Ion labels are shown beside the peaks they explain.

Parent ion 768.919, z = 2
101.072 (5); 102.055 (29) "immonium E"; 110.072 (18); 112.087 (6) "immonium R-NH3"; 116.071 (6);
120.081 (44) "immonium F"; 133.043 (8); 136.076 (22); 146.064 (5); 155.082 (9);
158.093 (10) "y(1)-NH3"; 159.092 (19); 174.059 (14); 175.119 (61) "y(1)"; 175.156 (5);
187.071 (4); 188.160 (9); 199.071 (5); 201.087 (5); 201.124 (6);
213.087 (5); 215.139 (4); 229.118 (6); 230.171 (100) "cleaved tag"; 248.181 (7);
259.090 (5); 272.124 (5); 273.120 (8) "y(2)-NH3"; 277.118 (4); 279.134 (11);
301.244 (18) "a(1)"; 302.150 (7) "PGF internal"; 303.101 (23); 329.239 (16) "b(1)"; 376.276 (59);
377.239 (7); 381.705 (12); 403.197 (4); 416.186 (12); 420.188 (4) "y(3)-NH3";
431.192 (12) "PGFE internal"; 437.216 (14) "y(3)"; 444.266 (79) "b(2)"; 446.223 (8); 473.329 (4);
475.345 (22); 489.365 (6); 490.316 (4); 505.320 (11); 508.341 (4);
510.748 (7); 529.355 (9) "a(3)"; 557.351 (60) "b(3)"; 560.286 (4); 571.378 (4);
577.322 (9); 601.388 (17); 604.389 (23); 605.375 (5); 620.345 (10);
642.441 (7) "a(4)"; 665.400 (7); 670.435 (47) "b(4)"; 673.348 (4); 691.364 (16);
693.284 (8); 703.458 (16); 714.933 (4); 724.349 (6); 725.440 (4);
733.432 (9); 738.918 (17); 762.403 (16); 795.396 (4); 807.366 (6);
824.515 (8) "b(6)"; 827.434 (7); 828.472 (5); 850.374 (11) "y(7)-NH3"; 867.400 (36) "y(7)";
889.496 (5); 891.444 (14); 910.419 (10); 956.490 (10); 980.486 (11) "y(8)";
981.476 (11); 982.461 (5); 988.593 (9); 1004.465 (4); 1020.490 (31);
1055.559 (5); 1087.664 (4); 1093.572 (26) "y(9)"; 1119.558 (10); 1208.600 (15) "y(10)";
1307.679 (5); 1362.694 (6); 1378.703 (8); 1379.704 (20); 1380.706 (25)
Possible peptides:
1. [+229.1629]-VDIIPGFEFDR: 99%
Modified residues: a TMT 6/10/11-plex tag on the N-terminus; Formula: C69[13C]4H110N15[15N]O20; Calculated monoisotopic mass: 1535.8187 Da; Intensity explained: 46%; From protein: Aminopeptidase B (RNPEP, Q9H4A4); Organism: Homo sapiens; Order not fixed by the main ion series: P5-G6, F7-E8, F9-D10

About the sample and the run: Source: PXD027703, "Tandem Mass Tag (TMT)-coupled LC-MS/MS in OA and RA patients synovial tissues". This sample is of Homo sapiens origin. Quantitative proteomics comparing synovial tissue from rheumatoid arthritis and osteoarthritis patients undergoing joint replacement. Patient samples were pooled into three groups per disease, TMT-labelled, combined into one multiplex and fractionated by high pH reversed phase; each run is one fraction of the mixed sample. The sample was digested using trypsin. Fragmentation: HCD; instrument: Q Exactive.